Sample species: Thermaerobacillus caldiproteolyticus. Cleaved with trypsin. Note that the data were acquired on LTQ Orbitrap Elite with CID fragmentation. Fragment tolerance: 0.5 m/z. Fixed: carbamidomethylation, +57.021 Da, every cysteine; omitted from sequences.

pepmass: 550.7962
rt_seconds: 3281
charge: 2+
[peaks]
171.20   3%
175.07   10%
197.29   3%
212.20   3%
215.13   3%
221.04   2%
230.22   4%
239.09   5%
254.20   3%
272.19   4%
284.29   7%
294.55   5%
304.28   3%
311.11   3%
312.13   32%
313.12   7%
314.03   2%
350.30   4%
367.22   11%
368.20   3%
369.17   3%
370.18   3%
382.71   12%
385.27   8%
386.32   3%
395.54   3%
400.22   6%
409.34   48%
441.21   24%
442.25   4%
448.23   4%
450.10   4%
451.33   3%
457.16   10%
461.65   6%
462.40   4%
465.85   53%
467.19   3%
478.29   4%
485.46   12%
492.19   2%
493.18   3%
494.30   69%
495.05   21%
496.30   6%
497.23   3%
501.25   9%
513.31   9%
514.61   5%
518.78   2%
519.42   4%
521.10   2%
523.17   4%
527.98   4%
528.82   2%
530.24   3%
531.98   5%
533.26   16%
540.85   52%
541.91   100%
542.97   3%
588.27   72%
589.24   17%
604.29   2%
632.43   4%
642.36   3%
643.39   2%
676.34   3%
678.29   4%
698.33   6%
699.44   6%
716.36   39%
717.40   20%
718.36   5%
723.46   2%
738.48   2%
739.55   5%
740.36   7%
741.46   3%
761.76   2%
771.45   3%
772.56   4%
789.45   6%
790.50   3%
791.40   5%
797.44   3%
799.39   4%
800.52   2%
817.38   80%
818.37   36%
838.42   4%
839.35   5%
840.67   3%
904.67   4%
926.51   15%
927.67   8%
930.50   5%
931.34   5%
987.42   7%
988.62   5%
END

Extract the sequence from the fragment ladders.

The neutral mass calculated from the precursor m/z 550.7962 and charge 2+ is 1099.578 Da.

y ladder, starting at 19.018 for water plus a proton, read from the C-terminus:
y1 175.07: +156.05 = R
y2 312.13: +137.06 = H
y3 441.21: +129.08 = E
y4 588.27: +147.06 = F
y5 716.36: +128.09 = K/Q
y6 817.38: +101.02 = T
y7 930.50: +113.12 = L/I
y8 987.42: +56.92 = G
Going from the last y ion to the whole peptide (MH+): 113.17 = L/I

The b series is read from the N-terminus and starts from a proton (1.007):
b? 385.27: +384.26 = residues not identified by this step
b? 513.31: +128.04 = K/Q
b? 789.45: +276.14 = perhaps E + F, or E + M(+15.99), or L/I + Y (order unknown)
b? 926.51: +137.06 = H
Remainder from the last b ion to MH+ minus water: 156.06 = R

IGITQFEHR matches; calculated mass 1099.577 Da. The mass differences alone cannot distinguish L from I or K from Q.

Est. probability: 0.99
Fragment assignments:
y1: 175.07
y2: 312.13
y3: 441.21
y4: 588.27
y5: 716.36
y6: 817.38
y6 2+: 409.34
y7: 930.50
y7 2+: 465.85
y8: 987.42
y8 2+: 494.30
b4: 385.27
b5: 513.31
b7: 789.45
b8: 926.51
y5-H2O: 698.33
y6-H2O: 799.39
y8-H2O 2+: 485.46
b4-H2O: 367.22
b5-NH3: 496.30
b6-H2O: 642.36
b7-H2O: 771.45
parent-H2O 2+: 541.91
b4-H2O 13C: 368.20
y3 13C: 442.25
y4 13C: 589.24
y5 13C: 717.40
b7 13C: 790.50
y6-H2O 13C: 800.52
y6 13C: 818.37
b8 13C: 927.67